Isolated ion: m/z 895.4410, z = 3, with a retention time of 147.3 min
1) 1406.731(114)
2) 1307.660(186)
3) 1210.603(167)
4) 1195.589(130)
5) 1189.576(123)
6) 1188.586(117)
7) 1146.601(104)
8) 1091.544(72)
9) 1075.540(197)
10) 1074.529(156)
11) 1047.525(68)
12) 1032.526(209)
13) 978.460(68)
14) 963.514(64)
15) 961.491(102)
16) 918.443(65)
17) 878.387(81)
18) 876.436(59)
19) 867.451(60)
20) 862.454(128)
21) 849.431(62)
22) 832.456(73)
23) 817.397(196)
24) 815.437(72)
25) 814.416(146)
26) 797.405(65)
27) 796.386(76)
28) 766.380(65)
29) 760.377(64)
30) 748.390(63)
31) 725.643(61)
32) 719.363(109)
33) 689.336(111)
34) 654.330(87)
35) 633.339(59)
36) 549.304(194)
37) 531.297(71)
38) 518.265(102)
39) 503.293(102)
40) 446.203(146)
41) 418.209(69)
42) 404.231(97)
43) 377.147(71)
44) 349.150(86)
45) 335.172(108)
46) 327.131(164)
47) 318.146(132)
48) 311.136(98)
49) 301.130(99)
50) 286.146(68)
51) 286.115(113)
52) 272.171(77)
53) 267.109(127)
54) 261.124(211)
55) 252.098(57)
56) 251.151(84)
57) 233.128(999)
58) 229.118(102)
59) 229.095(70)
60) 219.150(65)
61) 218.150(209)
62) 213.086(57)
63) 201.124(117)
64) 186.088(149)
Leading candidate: PYGQIFRPDNFVFGQTGAGNNWAK
Reliability: confident
Mods: none | Share of listed intensity explained: 49% | Protein: Tubulin beta-1/beta-2 chain (TUBB1, P04690) | Protein's organism: Chlamydomonas reinhardtii | Stretches of unproven order: P1-Y2, I5-R7, P8-D9, F11-Q15, G19-N20, A23-K24
Peak identities:
mz,ion
233.128,a2
261.124,b2
218.150,y2
1075.540,b9 iso1
817.397,y8
327.131,int. PDN
1074.529,b9
186.088,int. GAG
446.203,b4
318.146,b3
862.454,b7
201.124,y2-NH3
1188.586,b10
286.115,int. GNN
689.336,y6
518.265,y4
404.231,y3
349.150,int. YGQ
377.147,int. DNF
418.209,a4
918.443,y9
760.377,y7

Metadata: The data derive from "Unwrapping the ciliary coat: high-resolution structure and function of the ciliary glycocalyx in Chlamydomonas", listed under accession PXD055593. The analysed material came from Chlamydomonas reinhardtii. The sample: strain: M32; genotype: wild type; material: isolated cilia. Protease for the digest: trypsin. Fragmentation: HCD; instrument: Q Exactive HF.